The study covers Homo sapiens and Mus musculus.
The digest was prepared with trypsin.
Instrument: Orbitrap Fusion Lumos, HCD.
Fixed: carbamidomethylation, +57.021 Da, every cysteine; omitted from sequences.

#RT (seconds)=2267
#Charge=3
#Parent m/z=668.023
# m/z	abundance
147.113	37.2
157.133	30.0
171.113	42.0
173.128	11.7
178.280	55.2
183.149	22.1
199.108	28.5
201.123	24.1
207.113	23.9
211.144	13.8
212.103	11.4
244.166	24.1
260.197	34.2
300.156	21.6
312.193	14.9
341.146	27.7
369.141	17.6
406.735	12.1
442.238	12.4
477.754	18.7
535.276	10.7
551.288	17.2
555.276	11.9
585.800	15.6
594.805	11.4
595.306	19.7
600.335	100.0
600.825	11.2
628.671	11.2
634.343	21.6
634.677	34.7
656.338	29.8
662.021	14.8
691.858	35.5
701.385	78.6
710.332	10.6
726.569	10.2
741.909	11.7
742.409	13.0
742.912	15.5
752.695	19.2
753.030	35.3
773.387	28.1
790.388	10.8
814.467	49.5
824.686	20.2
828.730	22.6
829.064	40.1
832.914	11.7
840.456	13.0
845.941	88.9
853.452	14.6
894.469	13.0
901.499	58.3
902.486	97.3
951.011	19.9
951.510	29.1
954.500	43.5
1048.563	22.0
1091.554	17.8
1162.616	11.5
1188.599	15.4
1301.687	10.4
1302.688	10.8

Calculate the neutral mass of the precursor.
Mass (neutral) 2001.047 Da, computed as (m/z − 1.00728) × 3.

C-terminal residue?
K (lysine).

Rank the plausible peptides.
TPLGERSVNFSLTPNEIK
Posterior probability: 99%

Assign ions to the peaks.
mz,ion
147.113,y1
260.197,y2
600.335,y5
701.385,y6
814.467,y7
901.499,y8
1048.563,y9
1162.616,y10
845.941,y15(2+)
902.486,y16(2+)
951.011,y17(2+)
634.343,y17(3+)
199.108,b2
312.193,b3
840.456,b8
954.500,b9
477.754,b9(2+)
551.288,b10(2+)
1188.599,b11
594.805,b11(2+)
1301.687,b12
585.800,b11-18(2+)
171.113,a2
662.021,parent-18(3+)
173.128,SL-28 internal
183.149,PL-28 internal
201.123,SL internal
211.144,PL internal
212.103,PN internal
300.156,LGE internal
341.146,PNE internal
634.677,y17(3+)+i
951.510,y17(2+)+i
1302.688,b12+i